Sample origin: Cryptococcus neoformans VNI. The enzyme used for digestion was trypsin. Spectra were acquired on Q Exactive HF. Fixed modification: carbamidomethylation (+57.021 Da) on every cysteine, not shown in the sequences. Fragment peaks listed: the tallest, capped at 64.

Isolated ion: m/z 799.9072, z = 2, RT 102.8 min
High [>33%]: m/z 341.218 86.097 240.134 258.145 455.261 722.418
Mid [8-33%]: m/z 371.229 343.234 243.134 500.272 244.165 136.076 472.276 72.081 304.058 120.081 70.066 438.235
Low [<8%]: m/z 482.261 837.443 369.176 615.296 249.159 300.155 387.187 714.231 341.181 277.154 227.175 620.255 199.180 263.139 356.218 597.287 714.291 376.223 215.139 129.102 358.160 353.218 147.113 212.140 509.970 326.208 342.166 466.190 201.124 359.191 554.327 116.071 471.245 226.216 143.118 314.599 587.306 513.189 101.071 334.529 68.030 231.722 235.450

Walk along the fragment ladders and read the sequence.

The neutral mass calculated from the precursor m/z 799.9072 and charge 2+ is 1597.800 Da.

y series read C-terminus first; origin at water plus a proton (19.018):
y1 147.113: +128.095 = K
y2 244.165: +97.052 = P
y3 341.218: +97.053 = P
y4 455.261: +114.043 = N
y5 554.327: +99.066 = V
y7 722.418: +168.091 = a gap that may be A + P (this step gives no order)
y8 837.443: +115.025 = D
Interval from the last y ion to the full peptide (MH+): 761.36 = a gap, not read here

b ions: N-terminus first, starting mass one proton (1.007):
b 258.145: +257.138 = a gap that may be E + K, or R + T (this step gives no order)
b 371.229: +113.084 = L/I
b 500.272: +129.043 = E
b 615.296: +115.024 = D

Joining the ladders at b 615.296 and y 837.443: 147.08 = F

These steps get as far as (257.138 Da)LEDFD(168.091 Da)VNPPK, leaving the gaps open. I and L are not distinguished.

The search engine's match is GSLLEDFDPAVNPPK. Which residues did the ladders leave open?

257.138: GSL, 257.138 by calculation
168.091: PA, 168.090 by calculation
Peptide mass: 1597.799 Da (calculated).

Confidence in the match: 0.99
Labelled peaks:
- 70.066: imm P
- 72.081: imm V
- 86.097: imm L/I
- 120.081: imm F
- 129.102: y1-H2O
- 147.113: y1
- 199.180: int LL-CO
- 201.124: int SL
- 215.139: int LE-CO
- 227.175: int LL
- 240.134: b3-H2O
- 243.134: int LE
- 244.165: y2
- 258.145: b3
- 341.218: y3
- 343.234: a4
- 353.218: b4-H2O
- 356.218: int LLE
- 358.160: int LED
- 371.229: b4
- 438.235: y4-NH3
- 455.261: y4
- 471.245: int LLED
- 472.276: a5
- 482.261: b5-H2O
- 500.272: b5
- 554.327: y5
- 587.306: a6
- 597.287: b6-H2O
- 615.296: b6
- 722.418: y7
- 837.443: y8